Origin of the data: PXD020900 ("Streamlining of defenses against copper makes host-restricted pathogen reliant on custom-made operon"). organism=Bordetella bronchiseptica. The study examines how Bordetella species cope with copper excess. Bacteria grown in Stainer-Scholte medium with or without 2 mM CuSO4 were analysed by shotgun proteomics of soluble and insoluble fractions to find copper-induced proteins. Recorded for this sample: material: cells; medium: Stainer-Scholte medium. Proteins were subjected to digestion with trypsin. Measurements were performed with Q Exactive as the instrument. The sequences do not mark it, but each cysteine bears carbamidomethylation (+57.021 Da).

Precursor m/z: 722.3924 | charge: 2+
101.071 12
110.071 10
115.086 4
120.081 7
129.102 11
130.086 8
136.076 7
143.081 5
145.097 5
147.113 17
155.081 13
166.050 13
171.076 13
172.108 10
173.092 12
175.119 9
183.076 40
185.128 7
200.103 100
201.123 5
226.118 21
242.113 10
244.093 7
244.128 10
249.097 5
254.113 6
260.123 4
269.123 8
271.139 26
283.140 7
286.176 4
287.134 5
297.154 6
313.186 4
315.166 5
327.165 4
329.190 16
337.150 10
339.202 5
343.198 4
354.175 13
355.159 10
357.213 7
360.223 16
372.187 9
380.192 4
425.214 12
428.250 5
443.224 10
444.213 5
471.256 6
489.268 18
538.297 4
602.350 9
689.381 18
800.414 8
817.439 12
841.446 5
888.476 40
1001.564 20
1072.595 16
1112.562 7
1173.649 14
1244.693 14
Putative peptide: AQATAIAQSIENVK
Posterior probability: 0.99
Modifications: none
Molecular formula: C61H106N18O22
Precursor error: -1.8 ppm
Measured neutral mass: 1442.770 Da
Order taken from the database: A1-Q2, N12-V13
Fragment matches:
101.071 12 Imm-Q
110.071 10 n/a
115.086 4 n/a
120.081 7 n/a
129.102 11 y1-H2O
130.086 8 y1-NH3
136.076 7 n/a
143.081 5 n/a
145.097 5 int. AT-CO
147.113 17 y1
155.081 13 int. AT-H2O
166.050 13 n/a
171.076 13 n/a
172.108 10 a2
173.092 12 int. AT
175.119 9 n/a
183.076 40 b2-NH3
185.128 7 int. AI
200.103 100 b2
201.123 5 int. SI
226.118 21 int. ATA-H2O
242.113 10 n/a
244.093 7 int. EN
244.128 10 int. ATA
249.097 5 n/a
254.113 6 b3-NH3
260.123 4 n/a
269.123 8 int. AQS-H2O
271.139 26 b3
283.140 7 n/a
286.176 4 int. TAI
287.134 5 int. AQS
297.154 6 n/a
313.186 4 int. IAQ
315.166 5 n/a
327.165 4 n/a
329.190 16 n/a
337.150 10 n/a
339.202 5 n/a
343.198 4 y3-NH3
354.175 13 b4-H2O
355.159 10 b4-NH3
357.213 7 int. ATAI
360.223 16 y3
372.187 9 b4
380.192 4 n/a
425.214 12 b5-H2O
428.250 5 n/a
443.224 10 b5
444.213 5 n/a
471.256 6 y4-H2O
489.268 18 y4
538.297 4 b6-H2O
602.350 9 y5
689.381 18 y6
800.414 8 y7-NH3
817.439 12 y7
841.446 5 n/a
888.476 40 y8
1001.564 20 y9
1072.595 16 y10
1112.562 7 n/a
1173.649 14 y11
1244.693 14 y12